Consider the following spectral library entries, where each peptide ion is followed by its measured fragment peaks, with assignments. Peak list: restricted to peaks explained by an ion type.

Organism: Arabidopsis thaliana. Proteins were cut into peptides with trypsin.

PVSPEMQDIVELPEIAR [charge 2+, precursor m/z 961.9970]
169.13 29 a2
175.12 15 y1
185.16 13 internal IV-28
197.13 33 b2
213.16 15 internal IV
227.10 22 internal PE
284.16 25 b3
585.33 66 y5
601.23 37 internal PEMQD
698.42 43 y6
820.41 82 y14^2
827.46 71 y7
926.53 80 y8
1039.62 33 y9
1154.64 62 y10
1639.82 100 y14
Conf.: very high, 99%

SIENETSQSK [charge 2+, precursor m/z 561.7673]
147.11 2 y1
173.13 100 a2
183.11 10 b2-18
201.12 38 b2
216.10 7 internal SQ
226.08 4 internal EN-18
234.14 10 y2
244.09 3 internal EN
330.16 2 b3
344.19 4 y3-18
345.14 2 internal NET
345.18 3 y3-17
362.20 4 y3
449.23 18 y4
532.27 3 y5-18
550.28 23 y5
679.32 13 y6
793.37 29 y7
904.39 23 y8-18
922.41 72 y8
Conf.: very high, 99%

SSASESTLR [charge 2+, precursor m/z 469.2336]
147.08 21 a2
157.06 19 b2-18
159.08 10 internal SA
217.08 2 internal SE
228.10 21 b3-18
246.11 2 b3
288.20 3 y2
337.68 2 y6-18^2
373.19 2 y7-18^2
389.25 7 y3
416.71 3 y8-18^2
460.72 2 prec-17^2
476.28 41 y4
605.33 28 y5
674.34 4 y6-18
692.36 100 y6
745.38 3 y7-18
763.40 81 y7
850.42 4 y8
Conf.: very high, 99%

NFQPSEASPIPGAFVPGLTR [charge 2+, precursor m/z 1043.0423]
175.12 7 y1
234.12 11 a2
262.12 7 b2
298.18 4 internal SPI
385.17 6 internal PSEA
390.18 20 b3
472.20 9 internal PSEAS
543.32 38 y5
642.39 6 y6
789.46 5 y7
848.46 23 y17^2
1014.57 90 y10
1071.50 7 b10
1224.71 75 y12
1311.75 40 y13
1382.78 25 y14
1511.83 7 y15
1598.84 7 y16
1695.91 100 y17
Conf.: very high, 99%

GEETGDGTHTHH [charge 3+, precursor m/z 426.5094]
156.08 68 y1
159.08 100 a2
187.07 54 b2
203.10 8 internal ET-28
231.10 8 internal ET
275.12 10 y2-18
345.16 29 y6^2
394.18 12 y3
402.67 17 y7^2
431.18 70 y8^2
472.70 11 y9-18^2
481.71 32 y9^2
531.24 12 y4
537.22 57 y10-18^2
Conf.: very high, 99%